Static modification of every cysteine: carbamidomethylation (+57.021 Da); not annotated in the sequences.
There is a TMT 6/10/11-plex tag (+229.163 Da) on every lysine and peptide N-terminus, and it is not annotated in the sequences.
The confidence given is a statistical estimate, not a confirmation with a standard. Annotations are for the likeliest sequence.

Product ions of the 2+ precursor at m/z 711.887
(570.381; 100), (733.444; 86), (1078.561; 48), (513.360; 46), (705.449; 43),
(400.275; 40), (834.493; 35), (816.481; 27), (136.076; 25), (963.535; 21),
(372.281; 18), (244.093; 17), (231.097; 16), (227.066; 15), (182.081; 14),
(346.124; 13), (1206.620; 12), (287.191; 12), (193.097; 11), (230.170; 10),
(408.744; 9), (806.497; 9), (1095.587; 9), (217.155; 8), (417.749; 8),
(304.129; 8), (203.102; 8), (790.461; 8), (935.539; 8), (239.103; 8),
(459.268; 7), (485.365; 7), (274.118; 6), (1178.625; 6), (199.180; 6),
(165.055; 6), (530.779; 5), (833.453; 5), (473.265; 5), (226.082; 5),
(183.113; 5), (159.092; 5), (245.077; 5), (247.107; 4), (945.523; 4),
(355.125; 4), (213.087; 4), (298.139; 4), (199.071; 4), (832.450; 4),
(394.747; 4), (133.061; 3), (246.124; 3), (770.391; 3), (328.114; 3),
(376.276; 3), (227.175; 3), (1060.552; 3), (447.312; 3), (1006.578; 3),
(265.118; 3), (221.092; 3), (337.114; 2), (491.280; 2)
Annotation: y2 +VV at 217.155; b1 +G at 287.191; b2 +I at 400.275; b3 +L at 513.360; b4 +G at 570.381; b5 +Y at 733.444; b6 +T at 834.493; b7 +E at 963.535; b8 +D at 1078.561; b9 +Q at 1206.620; b6-H2O at 816.481; b7-H2O at 945.523; b8-H2O at 1060.552; a2 at 372.281; a3 at 485.365; a5 at 705.449; a6 at 806.497; a7 at 935.539; a9 at 1178.625; int. GY-CO at 193.097; int. IL-CO at 199.180; int. TE-CO at 203.102; int. TE-H2O at 213.087; int. GY at 221.092; int. ED-H2O at 227.066; int. IL at 227.175; int. TE at 231.097; int. DQ at 244.093; int. ED at 245.077; int. YT-H2O at 247.107; int. YT at 265.118; int. TED-H2O at 328.114; int. TED at 346.124; Imm-Y at 136.076; tag ion at 230.170
Ranked matches:
1. GILGYTEDQVV, probability 0.99
Modifications: only the fixed ones
Monoisotopic mass: 1421.7605 Da
Intensity explained: 81%
Bond coverage: 9 of 10
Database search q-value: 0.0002
Measured neutral mass: 1421.759 Da
Specificity: one end was not made by the enzyme

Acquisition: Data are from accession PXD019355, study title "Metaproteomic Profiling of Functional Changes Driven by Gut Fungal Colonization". The sample originates from Mus musculus. Recorded for this sample: material: jejunal tissue. The peptides result from digestion with trypsin. These are HCD spectra acquired on Orbitrap Fusion Lumos.